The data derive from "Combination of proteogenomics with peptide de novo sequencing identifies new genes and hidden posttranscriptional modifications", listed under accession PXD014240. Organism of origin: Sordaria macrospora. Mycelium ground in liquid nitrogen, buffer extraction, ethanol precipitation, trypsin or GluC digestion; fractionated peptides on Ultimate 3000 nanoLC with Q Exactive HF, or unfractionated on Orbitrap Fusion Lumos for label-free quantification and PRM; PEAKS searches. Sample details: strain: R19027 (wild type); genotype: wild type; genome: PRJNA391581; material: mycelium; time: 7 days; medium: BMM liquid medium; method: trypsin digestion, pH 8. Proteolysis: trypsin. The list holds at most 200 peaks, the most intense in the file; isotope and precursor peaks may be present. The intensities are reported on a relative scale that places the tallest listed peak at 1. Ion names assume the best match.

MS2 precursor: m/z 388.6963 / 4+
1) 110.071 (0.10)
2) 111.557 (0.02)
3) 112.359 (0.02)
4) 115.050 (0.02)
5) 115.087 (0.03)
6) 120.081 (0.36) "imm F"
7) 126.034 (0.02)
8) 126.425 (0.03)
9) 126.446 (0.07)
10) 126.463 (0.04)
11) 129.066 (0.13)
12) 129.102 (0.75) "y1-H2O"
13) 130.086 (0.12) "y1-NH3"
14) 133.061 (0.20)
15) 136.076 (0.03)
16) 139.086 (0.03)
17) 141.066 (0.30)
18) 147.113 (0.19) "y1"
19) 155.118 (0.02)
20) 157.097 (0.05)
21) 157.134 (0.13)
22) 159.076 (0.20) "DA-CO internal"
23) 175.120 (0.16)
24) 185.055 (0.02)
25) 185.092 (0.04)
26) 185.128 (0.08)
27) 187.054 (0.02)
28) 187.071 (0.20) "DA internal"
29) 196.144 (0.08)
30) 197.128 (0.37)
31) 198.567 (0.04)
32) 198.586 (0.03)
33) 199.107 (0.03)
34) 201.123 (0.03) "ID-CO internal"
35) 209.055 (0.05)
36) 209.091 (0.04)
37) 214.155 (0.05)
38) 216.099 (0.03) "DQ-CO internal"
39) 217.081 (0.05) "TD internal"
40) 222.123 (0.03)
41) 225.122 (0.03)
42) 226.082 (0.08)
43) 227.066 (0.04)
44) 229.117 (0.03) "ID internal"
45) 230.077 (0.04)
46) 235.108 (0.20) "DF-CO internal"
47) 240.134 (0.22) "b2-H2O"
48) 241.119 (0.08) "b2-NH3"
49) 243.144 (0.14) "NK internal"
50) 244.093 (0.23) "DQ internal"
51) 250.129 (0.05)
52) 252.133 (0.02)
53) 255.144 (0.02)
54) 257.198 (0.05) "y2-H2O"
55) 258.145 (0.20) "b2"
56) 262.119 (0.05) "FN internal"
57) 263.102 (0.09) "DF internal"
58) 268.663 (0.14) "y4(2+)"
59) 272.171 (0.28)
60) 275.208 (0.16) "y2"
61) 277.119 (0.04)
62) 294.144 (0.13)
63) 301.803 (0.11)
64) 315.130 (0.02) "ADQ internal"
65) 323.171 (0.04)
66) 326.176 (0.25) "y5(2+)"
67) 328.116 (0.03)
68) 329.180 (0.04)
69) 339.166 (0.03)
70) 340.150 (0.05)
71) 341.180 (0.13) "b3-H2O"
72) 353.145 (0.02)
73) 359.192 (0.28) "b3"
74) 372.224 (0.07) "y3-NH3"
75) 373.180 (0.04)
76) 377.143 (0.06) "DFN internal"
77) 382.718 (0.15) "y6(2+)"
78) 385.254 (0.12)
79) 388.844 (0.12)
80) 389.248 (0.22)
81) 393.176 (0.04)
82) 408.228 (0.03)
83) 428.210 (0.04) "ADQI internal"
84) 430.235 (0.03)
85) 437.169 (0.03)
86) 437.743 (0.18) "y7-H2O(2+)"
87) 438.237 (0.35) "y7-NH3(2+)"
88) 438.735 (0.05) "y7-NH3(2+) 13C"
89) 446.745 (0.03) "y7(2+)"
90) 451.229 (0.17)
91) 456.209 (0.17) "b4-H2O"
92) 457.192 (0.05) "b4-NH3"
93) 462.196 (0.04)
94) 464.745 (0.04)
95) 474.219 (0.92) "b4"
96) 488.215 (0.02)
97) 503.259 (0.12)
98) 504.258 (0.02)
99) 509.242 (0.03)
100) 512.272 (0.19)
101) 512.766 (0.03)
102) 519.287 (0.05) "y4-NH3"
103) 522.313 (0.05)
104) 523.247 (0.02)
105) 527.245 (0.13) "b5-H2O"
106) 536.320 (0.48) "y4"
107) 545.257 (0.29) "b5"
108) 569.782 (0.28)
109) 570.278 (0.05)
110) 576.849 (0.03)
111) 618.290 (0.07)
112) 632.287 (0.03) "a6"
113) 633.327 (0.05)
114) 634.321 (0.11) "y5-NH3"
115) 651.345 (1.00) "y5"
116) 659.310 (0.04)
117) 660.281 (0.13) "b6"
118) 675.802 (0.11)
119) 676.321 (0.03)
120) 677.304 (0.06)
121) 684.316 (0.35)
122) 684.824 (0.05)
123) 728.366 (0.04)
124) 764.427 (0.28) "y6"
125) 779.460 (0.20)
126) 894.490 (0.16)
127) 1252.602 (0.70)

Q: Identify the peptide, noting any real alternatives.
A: KETDADQIDFNKK
Match probability: 99%

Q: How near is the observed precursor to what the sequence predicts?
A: Taking 388.6967 as the calculated m/z, the error equals -1.0 ppm.

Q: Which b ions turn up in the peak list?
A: b2, b3, b4, b5 and b6.

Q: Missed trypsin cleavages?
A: The peptide has 2, after K1 and K12.

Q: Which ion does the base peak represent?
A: The peak at m/z 651.345 is the ion y5, which here means the last 5 residues (DFNKK), charge 1+.